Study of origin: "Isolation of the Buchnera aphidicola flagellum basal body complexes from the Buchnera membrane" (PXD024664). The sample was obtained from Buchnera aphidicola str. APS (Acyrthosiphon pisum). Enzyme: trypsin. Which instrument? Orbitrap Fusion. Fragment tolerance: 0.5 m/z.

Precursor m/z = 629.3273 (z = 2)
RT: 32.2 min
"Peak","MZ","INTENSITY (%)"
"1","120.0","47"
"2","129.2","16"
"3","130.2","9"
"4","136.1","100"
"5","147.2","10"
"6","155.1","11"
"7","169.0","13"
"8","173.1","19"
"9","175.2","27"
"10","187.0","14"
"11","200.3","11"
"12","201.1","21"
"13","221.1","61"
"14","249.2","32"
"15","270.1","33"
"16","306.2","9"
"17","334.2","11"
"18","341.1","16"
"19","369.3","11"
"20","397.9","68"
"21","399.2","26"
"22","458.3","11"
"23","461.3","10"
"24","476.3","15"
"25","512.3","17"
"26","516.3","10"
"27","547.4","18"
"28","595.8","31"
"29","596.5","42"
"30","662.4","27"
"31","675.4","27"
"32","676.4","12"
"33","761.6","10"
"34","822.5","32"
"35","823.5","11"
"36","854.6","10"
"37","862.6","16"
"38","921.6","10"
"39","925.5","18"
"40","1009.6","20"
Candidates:
1. TFFTVSVGGQSK, 0.99
Formula: C57H88N14O18
Calculated mass: 1256.6401 Da
Precursor error: -0.0 ppm
Protein: Acetylornithine/succinyldiaminopimelate aminotransferase (argD, P57600)
Position in protein: 145-156
Precursor neutral mass: 1256.640 Da
Stretches of unproven order: T1-F2, S6-V7, G8-S11
Annotation: a2 (221.1) | imm(F) (120.0) | b5 (596.5) | b2 (249.2) | y7 (662.4) | y10 (1009.6) | y9 (862.6) | y1-H2O (129.2) | y5 (476.3) | y5-H2O (458.3) | y8 (761.6) | y1 (147.2)